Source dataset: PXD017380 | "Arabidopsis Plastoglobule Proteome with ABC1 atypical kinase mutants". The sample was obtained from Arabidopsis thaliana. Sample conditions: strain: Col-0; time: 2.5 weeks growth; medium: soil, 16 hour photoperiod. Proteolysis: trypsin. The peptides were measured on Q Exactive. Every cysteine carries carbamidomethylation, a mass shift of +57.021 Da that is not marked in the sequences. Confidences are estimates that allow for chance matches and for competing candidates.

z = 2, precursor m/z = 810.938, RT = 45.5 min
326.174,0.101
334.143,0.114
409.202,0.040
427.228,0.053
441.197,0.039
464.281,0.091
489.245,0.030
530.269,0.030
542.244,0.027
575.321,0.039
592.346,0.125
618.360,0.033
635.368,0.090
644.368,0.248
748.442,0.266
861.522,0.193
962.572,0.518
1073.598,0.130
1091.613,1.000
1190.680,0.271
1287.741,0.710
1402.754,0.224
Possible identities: {"AFDPVETIK[Formyl]QGFIK": "90%"}
PTMs: formylation on K9
Calculated monoisotopic mass: 1619.8559 Da
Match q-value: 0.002
Order not fixed by the main ion series: A1-F2, G11-K14
Annotated peaks:
464.281 → y4
592.346 → y5
748.442 → y6
861.522 → y7
962.572 → y8
1091.613 → y9
1190.680 → y10
1287.741 → y11
644.368 → y11^2
1402.754 → y12
334.143 → b3
530.269 → b5
575.321 → y5-NH3
1073.598 → y9-H2O
635.368 → y11-H2O^2
326.174 → internal PVE
441.197 → internal DPVE
489.245 → internal K[Formyl]QGF